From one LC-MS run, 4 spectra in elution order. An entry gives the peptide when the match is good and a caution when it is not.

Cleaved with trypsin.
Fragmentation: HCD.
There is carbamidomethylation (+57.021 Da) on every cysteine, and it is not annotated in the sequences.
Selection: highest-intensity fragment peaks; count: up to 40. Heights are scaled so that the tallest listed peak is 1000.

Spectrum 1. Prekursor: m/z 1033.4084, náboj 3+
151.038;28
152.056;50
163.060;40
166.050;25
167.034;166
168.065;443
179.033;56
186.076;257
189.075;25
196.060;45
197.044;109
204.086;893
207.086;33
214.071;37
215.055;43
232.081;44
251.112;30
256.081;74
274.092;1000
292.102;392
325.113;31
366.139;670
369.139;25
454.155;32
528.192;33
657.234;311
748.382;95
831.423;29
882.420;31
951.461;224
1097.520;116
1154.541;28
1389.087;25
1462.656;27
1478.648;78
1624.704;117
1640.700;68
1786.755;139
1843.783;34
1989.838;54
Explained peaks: none made
Possible peptides: unassigned
Neutral mass: 3097.203 Da

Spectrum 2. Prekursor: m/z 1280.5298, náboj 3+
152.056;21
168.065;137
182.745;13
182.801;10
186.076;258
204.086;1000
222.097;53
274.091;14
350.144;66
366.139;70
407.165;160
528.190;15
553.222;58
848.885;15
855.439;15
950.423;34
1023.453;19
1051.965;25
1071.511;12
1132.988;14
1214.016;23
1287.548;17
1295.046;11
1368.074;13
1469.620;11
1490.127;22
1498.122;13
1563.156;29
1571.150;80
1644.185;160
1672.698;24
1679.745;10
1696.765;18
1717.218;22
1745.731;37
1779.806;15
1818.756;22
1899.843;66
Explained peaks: none made
Possible peptides: no reliable match
Neutral mass: 3838.568 Da

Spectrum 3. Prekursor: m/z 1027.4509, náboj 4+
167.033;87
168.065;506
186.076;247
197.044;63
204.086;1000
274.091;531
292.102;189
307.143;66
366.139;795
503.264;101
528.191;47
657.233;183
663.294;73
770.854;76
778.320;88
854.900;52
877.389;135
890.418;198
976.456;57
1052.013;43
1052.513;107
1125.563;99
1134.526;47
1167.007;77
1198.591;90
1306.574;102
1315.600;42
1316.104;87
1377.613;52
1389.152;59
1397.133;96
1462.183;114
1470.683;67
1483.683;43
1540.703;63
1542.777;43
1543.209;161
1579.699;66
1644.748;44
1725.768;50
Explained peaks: none made
Possible peptides: no reliable match
Neutral mass: 4105.774 Da

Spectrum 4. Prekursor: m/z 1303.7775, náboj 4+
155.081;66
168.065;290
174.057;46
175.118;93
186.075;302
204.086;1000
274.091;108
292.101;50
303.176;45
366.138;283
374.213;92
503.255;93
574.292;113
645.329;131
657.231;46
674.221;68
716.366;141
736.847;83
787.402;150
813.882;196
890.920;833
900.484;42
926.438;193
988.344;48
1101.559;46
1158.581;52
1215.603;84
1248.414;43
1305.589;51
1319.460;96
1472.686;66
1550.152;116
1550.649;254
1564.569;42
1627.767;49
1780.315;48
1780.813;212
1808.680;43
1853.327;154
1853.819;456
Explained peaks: none made
Possible peptides: none found
Neutral mass: 5211.081 Da